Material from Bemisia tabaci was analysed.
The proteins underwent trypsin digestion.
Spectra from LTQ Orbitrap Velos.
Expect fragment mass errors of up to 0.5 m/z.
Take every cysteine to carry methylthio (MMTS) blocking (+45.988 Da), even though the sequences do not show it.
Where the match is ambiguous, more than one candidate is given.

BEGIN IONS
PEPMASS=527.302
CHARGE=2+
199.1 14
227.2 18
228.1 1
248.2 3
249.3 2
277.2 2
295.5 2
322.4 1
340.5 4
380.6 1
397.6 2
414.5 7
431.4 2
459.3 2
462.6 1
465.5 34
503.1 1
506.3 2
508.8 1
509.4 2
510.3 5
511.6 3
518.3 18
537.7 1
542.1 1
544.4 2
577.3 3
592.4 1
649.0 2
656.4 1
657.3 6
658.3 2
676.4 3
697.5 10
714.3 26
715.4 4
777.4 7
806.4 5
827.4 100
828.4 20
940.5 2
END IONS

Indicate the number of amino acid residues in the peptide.
9 amino acid residues.

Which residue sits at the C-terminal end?
Lysine, written K.

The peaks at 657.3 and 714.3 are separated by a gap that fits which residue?
With a residue mass of 57.0, glycine (G) matches the gap of 57.0.

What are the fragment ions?
248.2 -> y2 +TK; 510.3 -> y4 +FD; 657.3 -> y5 +F; 714.3 -> y6 +G; 827.4 -> y7 +I; 414.5 -> y7(2+); 227.2 -> b2 +II; 340.5 -> b3 +I; 544.4 -> b5 +GF; 806.4 -> b7 +FD; 697.5 -> y6-NH3; 199.1 -> a2; 518.3 -> parent-H2O(2+); 658.3 -> y5 isotope; 715.4 -> y6 isotope; 828.4 -> y7 isotope

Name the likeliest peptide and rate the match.
IIIGFFDTK
ID confidence: 0.99

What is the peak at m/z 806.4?
The peak at m/z 806.4 is the ion b7, which here means the first 7 residues (IIIGFFD), charge 1+.

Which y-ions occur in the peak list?
y2, y4, y5, y6 and y7.

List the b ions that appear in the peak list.
b2, b3, b5 and b7.